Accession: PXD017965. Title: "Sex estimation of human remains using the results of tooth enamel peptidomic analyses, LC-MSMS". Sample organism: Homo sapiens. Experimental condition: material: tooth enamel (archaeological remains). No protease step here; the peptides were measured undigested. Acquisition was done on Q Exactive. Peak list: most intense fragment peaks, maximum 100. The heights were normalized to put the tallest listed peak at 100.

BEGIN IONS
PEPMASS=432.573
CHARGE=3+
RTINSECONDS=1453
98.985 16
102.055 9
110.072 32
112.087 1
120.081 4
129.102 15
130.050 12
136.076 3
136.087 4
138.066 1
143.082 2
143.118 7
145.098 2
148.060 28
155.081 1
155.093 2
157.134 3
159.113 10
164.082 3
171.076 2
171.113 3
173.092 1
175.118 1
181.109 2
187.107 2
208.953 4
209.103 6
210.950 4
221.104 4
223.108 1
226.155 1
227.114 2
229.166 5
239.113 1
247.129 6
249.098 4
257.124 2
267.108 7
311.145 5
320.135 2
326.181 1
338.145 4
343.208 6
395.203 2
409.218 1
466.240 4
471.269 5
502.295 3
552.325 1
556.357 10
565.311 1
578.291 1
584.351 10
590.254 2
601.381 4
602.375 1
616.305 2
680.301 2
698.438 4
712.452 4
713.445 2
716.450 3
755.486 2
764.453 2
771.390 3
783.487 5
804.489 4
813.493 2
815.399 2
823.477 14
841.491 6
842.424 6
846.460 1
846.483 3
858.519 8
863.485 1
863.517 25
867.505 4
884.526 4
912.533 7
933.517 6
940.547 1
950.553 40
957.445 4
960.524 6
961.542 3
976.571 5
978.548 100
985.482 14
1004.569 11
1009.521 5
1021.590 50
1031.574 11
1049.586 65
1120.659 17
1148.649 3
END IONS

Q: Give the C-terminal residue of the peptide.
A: E, glutamate.

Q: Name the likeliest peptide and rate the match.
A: SVRQLKEHAVE 99%

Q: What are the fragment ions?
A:
imm. E	102.06
imm. H	110.07
imm. R-NH3	112.09
y1-H2O	130.05
int(AV-CO)	143.12
y1	148.06
a2	159.11
int(AV)	171.11
int(HA-CO)	181.11
b2	187.11
int(HA)	209.10
int(EH-CO)	239.11
y2	247.13
int(EH-H2O)	249.10
int(EH)	267.11
int(EHA-H2O)	320.14
b3-NH3	326.18
int(EHA)	338.15
b3	343.21
int(KEH)	395.20
int(KEHA)	466.24
b4	471.27
a5	556.36
b5	584.35
b6	712.45
a7	813.49
b7-H2O	823.48
b7	841.49
a8	950.55
b8	978.55
a9	1021.59
b9-H2O	1031.57
b9	1049.59
a10	1120.66
b10	1148.65

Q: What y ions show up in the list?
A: y1 and y2.

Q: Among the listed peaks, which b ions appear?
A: b2, b3, b4, b5, b6, b7, b8, b9 and b10.

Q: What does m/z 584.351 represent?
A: mz=584.351; ion=b5; description=the first 5 residues (SVRQL), charge 1+